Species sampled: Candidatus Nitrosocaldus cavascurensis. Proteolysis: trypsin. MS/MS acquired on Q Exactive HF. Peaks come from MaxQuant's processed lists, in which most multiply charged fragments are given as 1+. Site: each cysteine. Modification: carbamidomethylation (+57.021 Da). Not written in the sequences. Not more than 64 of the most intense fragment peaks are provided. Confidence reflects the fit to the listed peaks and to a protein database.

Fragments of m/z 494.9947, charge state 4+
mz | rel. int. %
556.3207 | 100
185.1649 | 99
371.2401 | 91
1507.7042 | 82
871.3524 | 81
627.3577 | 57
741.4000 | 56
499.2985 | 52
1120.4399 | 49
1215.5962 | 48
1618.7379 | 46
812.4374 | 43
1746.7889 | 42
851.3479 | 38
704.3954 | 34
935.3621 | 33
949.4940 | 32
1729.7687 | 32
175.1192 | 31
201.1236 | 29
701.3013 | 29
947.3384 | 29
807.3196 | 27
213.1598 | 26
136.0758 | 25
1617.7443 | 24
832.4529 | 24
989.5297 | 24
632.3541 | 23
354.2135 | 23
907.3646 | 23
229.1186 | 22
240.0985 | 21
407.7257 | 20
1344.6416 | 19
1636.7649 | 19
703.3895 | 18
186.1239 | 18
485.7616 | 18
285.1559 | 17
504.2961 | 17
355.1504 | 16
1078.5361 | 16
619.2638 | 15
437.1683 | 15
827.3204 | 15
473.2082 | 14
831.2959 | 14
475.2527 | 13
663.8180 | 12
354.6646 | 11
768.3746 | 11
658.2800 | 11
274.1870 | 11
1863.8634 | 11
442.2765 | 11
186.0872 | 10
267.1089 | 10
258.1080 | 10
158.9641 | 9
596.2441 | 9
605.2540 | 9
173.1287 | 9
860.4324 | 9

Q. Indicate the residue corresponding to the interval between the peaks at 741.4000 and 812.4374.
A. The difference is 71.0374, which corresponds to alanine (A), residue mass 71.0371.

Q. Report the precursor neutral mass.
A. Subtract 1.00728 from the m/z and multiply the result by 4: 1975.950 Da.

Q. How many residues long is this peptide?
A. The peptide has 18 residues.

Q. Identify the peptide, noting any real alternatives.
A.
1. IVEQYEHEHANAGGAPVR (prob. 0.99)

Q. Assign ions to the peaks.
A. 175.1192 (y1) | 274.1870 (y2) | 371.2401 (y3) | 186.1239 (y3(2+)) | 442.2765 (y4) | 499.2985 (y5) | 556.3207 (y6) | 627.3577 (y7) | 741.4000 (y8) | 812.4374 (y9) | 949.4940 (y10) | 475.2527 (y10(2+)) | 1078.5361 (y11) | 1215.5962 (y12) | 1344.6416 (y13) | 1507.7042 (y14) | 1863.8634 (y17) | 213.1598 (b2) | 354.2135 (y3-NH3) | 663.8180 (y13-H2O(2+)) | 1617.7443 (y15-H2O) | 1618.7379 (y15-NH3) | 1746.7889 (y16-H2O) | 185.1649 (a2) | 186.0872 (int. AN) | 201.1236 (int. VE-CO) | 229.1186 (int. VE) | 240.0985 (int. EQ-H2O) | 258.1080 (int. EQ) | 267.1089 (int. EH) | 136.0758 (imm. Y)

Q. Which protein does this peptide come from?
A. Proton-translocating NADH-quinone oxidoreductase, chain M (NCAV_0273, A0A2K5APB4), residues 100 to 117.